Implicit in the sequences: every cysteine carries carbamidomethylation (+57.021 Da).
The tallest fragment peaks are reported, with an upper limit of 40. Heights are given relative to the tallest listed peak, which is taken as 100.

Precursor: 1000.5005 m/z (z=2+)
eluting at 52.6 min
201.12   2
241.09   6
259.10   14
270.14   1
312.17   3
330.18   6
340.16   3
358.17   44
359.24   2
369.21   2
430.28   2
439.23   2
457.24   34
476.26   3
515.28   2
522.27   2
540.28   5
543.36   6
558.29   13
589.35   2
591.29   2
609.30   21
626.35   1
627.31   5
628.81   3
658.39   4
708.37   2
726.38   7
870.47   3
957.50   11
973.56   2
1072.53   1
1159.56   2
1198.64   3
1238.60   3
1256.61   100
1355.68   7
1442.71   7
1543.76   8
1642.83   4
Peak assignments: 359.24 [y3] | 430.28 [y4] | 543.36 [y5] | 658.39 [y6] | 870.47 [y8] | 957.50 [y9] | 1072.53 [y10] | 1159.56 [y11] | 1256.61 [y12] | 628.81 [y12++] | 1355.68 [y13] | 1442.71 [y14] | 1543.76 [y15] | 1642.83 [y16] | 259.10 [b3] | 358.17 [b4] | 457.24 [b5] | 558.29 [b6] | 1238.60 [y12-H2O] | 241.09 [b3-H2O] | 340.16 [b4-H2O] | 439.23 [b5-H2O] | 540.28 [b6-H2O] | 627.31 [b7-H2O] | 726.38 [b8-H2O] | 330.18 [a4] | 201.12 [internal-VT]
Candidate: [Carbamyl]-GTGVVTSVPSDSPDDIAALR
ID confidence: 0.99
PTMs: carbamylation on the N-terminus; Molecular formula: C83H138N24O33; Precursor error: +0.3 ppm; Share of listed intensity explained: 87%; Bonds covered: 14 of 19; Protein match: Leucine--tRNA ligase, cytoplasmic (LARS1, Q9P2J5); Location: 385-404; Observed mass: 1998.986 Da

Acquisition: Sample origin: Homo sapiens. Sample conditions: strain: BT-474; material: cultured breast cancer cells; extract: full proteome, hydrophilic strong anion exchange fractionation; fraction: 10. enzyme=trypsin. Spectra were acquired by HCD fragmentation.